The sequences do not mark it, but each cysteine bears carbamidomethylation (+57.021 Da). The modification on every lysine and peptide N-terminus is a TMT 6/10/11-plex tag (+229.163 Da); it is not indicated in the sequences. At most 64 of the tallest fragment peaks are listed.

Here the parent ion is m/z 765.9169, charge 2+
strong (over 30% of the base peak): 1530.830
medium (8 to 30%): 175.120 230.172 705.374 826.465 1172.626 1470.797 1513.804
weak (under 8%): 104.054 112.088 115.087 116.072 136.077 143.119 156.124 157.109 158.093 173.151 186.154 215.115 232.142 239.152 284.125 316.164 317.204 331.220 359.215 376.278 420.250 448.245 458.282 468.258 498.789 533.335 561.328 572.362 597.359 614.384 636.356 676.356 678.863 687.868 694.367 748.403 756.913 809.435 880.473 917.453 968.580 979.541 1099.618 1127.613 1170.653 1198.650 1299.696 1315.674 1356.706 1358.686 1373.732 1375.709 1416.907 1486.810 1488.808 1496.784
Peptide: EVRPDAVMATGR (prob. 99%)
Molecular formula: C61[13C]4H112N19[15N]O20S
Calculated mass: 1529.8187 Da
Intensity explained: 64%
Backbone bonds with an ion: 9 of 11
Measured neutral mass: 1529.819 Da
Residues whose order the peaks leave open: P4-D5, A6-V7
Explained peaks: 1530.830 precursor, 230.172 cleaved tag, 1172.626 y11, 826.465 b5, 705.374 y7, 175.120 y1, 917.453 y9, 359.215 b1, 1127.613 b8, 756.913 precursor-H2O²⁺, 112.088 imm R-NH3, 614.384 b3, 809.435 b5-NH3, 158.093 y1-NH3, 1198.650 b9, 458.282 b2, 331.220 a1, 880.473 b6-NH3, 316.164 y3-NH3, 498.789 b7²⁺, 1099.618 a8, 1170.653 a9, 215.115 y2-NH3, 468.258 VRPD internal, 157.109 y1-H2O, 104.054 imm M, 1299.696 b10, 678.863 b11²⁺, 232.142 y2, 284.125 PDA internal, 979.541 b7-NH3, 597.359 b3-NH3

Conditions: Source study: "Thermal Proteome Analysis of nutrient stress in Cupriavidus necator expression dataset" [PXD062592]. The origin of the sample is Cupriavidus necator H16. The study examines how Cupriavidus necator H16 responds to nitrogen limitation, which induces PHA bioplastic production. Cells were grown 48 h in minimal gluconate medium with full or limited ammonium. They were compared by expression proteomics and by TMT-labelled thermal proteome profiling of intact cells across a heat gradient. Sample details: strain: H16; material: cells. Protein cleavage by trypsin. MS instrument: Q Exactive. Note that fragments of known charge are reported as if singly charged.